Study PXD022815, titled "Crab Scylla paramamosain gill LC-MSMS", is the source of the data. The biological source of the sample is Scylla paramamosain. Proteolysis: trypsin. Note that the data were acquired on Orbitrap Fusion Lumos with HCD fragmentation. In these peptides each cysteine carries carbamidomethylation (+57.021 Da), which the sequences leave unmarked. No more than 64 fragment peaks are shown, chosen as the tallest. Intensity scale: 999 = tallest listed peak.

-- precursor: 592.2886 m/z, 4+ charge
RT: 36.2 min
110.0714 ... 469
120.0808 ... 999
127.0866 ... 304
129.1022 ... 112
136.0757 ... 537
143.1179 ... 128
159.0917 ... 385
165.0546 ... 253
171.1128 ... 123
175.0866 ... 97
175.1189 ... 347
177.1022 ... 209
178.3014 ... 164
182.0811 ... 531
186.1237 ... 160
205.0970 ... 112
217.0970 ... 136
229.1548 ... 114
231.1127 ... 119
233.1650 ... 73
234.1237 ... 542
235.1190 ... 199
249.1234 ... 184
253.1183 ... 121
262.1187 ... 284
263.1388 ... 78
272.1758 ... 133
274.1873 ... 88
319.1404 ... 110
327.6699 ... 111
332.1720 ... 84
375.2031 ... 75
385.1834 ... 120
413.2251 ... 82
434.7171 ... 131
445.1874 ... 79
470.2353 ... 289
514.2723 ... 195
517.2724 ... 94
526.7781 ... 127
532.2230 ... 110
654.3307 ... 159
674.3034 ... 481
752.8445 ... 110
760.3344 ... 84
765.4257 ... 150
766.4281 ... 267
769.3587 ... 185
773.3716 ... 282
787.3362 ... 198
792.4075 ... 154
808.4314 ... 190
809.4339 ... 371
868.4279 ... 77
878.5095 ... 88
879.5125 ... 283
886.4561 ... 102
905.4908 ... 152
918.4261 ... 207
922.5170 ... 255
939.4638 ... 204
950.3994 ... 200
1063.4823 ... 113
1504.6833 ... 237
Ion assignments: {"y1": 175.1189, "y3": 413.2251, "y4": 514.2723, "y5": 674.3034, "y6": 773.3716, "y7": 886.4561, "y12": 1504.6833, "y12^2+": 752.8445, "y15^2+": 918.4261, "b2": 171.1128, "y4-NH3^2+": 249.1234, "a2": 143.1179, "int GFN": 319.1404, "int PPH": 332.1720, "imm(H)": 110.0714, "imm(F)": 120.0808, "imm(Y)": 136.0757}
Suggested sequence: LGFNVPPHPQDDYLVCTHTR
Match probability: 90%
Monoisotopic mass: 2365.1273 Da
Precursor error: -0.9 ppm
Protein: Chitin-binding type-4 domain-containing protein (O3P69_002488, A0AAW0UNA1)
Protein positions: 36-55
Protein's organism: Scylla paramamosain
Neutral mass: 2365.125 Da